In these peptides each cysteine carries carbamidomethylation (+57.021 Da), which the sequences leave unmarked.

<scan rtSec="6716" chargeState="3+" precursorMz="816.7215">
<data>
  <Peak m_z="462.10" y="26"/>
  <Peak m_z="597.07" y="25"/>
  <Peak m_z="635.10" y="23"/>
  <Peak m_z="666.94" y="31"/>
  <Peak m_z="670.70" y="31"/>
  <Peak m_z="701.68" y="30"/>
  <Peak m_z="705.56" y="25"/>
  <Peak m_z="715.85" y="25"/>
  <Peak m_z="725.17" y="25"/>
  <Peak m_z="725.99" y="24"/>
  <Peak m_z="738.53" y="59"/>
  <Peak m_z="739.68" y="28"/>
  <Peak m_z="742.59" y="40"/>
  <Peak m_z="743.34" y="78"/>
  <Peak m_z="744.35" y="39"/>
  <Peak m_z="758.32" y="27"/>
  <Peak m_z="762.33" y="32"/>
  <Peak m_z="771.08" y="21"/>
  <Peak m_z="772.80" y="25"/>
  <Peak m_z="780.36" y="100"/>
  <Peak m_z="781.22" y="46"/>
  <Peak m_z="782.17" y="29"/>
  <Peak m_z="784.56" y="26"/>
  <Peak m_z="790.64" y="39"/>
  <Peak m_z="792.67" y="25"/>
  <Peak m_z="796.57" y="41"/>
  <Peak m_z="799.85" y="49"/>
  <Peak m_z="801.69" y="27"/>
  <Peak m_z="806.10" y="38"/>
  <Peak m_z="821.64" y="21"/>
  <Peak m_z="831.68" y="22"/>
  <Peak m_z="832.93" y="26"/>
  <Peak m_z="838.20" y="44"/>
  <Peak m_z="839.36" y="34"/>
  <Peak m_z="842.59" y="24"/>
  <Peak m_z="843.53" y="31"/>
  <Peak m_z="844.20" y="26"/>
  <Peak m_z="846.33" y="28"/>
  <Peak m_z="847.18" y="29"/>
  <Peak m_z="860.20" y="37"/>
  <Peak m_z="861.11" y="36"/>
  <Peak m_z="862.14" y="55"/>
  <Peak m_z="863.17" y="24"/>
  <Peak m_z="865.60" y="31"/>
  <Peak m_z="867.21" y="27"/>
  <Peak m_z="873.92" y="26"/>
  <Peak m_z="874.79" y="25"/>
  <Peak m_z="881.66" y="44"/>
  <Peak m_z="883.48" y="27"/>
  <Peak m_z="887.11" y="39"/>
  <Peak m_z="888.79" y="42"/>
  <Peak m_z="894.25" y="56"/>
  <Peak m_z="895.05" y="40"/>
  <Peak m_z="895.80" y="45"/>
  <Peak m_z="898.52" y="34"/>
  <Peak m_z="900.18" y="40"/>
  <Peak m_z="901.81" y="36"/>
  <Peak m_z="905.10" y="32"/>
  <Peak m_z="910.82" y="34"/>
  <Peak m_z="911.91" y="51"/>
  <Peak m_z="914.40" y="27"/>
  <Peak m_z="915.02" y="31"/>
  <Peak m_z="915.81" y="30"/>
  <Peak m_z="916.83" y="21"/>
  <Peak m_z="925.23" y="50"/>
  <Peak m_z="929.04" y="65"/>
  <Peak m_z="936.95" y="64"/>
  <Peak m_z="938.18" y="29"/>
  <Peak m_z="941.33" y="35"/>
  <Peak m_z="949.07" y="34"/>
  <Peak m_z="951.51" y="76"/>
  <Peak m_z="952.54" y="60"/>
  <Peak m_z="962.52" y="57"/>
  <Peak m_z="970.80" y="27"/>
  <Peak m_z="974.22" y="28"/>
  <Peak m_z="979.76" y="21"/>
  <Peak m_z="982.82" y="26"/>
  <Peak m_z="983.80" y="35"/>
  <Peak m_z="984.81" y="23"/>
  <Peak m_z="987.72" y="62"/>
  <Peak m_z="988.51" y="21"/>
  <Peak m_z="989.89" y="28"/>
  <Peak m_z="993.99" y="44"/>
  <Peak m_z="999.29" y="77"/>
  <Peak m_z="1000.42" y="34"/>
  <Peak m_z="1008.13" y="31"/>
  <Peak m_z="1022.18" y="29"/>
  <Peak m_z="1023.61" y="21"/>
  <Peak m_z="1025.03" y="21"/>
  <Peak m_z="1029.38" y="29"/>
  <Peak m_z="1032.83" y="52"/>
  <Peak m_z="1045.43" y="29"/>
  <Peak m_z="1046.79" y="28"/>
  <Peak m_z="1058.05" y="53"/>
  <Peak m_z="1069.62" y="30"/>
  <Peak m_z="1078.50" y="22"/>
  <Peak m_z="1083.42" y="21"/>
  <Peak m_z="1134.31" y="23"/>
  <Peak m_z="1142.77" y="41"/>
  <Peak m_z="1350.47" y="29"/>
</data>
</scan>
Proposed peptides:
1. VN[Deamidated]AEGTVDTVFSEVCTYLDSLK - 65%
Neutral mass: 2447.143 Da
Assigned peaks: 738.53 is y6; 831.68 is y14++; 987.72 is b10; 993.99 is b18++; 821.64 is y7-H2O; 847.18 is b16-H2O++; 739.68 is y6 M+1

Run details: The protease here was trypsin. Fragmentation was done with CID. Low-resolution MS/MS; allow 0.5 m/z on fragment masses.